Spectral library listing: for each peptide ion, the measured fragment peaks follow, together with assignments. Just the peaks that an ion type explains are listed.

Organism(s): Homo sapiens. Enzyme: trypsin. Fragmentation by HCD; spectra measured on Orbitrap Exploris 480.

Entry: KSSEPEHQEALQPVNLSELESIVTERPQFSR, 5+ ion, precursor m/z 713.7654
120.081 | 19 <F immonium>,
175.119 | 16 <y1>,
200.140 | 12 <internal NL-28>,
201.123 | 8 <internal LS>,
217.081 | 7 <internal SE>,
228.134 | 12 <internal NL>,
311.171 | 22 <internal PVN>,
510.765 | 9 <y8^2>,
526.731 | 8 <b9^2>,
560.301 | 18 <y9^2>,
562.253 | 31 <b10^2>,
616.843 | 9 <y10^2>,
618.797 | 45 <b11^2>,
660.356 | 38 <y11^2>,
674.314 | 12 <b12-17^2>,
682.825 | 100 <b12^2>,
724.877 | 41 <y12^2>,
780.880 | 8 <b14^2>,
781.418 | 42 <y13^2>,
837.910 | 14 <b15^2>,
845.940 | 25 <y14^2>,
889.458 | 62 <y15^2>,
894.451 | 7 <b16^2>,
945.995 | 14 <y16^2>,
994.521 | 17 <y17-17^2>,
1003.022 | 72 <y17^2>,
1236.579 | 10 <b11>,
1364.651 | 13 <b12>
Reliability: 0.99